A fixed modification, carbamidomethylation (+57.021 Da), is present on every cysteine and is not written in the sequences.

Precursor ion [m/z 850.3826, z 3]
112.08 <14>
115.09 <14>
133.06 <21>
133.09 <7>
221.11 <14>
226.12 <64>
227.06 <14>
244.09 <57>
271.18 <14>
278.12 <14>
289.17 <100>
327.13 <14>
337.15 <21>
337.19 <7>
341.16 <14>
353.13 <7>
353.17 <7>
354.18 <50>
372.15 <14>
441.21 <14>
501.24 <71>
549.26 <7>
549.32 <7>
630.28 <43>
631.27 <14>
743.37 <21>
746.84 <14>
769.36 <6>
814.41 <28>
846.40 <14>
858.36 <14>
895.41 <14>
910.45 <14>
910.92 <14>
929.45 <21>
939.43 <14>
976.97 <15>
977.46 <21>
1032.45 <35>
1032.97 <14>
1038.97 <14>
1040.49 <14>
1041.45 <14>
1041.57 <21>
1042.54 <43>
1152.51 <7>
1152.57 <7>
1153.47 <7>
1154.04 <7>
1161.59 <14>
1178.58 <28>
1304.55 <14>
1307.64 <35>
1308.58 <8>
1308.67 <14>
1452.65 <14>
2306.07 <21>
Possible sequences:
1) DQPEQNECQLEHLNALEPDNR | probable
PTMs: only the fixed ones
Intensity explained: 48%
Bonds covered: 9 of 20
Observed mass: 2548.126 Da
Order taken from the database: D1-Q2, P3-E4, Q5-L10, H12-N14, P18-D19, N20-R21
Peak identities: 289.17 (y2), 501.24 (y4), 630.28 (y5), 743.37 (y6), 814.41 (y7), 1178.58 (y10), 1307.64 (y11), 1040.49 (y17(2+)), 2306.07 (y19), 769.36 (y19(3+)), 244.09 (b2), 910.45 (y8-H2O), 1161.59 (y10-NH3), 846.40 (y14-NH3(2+)), 910.92 (y15-NH3(2+)), 226.12 (internal-QP), 327.13 (internal-PDN)

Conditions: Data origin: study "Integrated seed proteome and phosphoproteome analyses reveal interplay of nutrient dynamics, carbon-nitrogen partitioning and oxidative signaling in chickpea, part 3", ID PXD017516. The sample under study is from Cicer arietinum. Sample conditions: material: seed; extract: TiO2 phosphopeptide enrichment. Proteins were subjected to digestion with trypsin. The data come from TripleTOF 6600.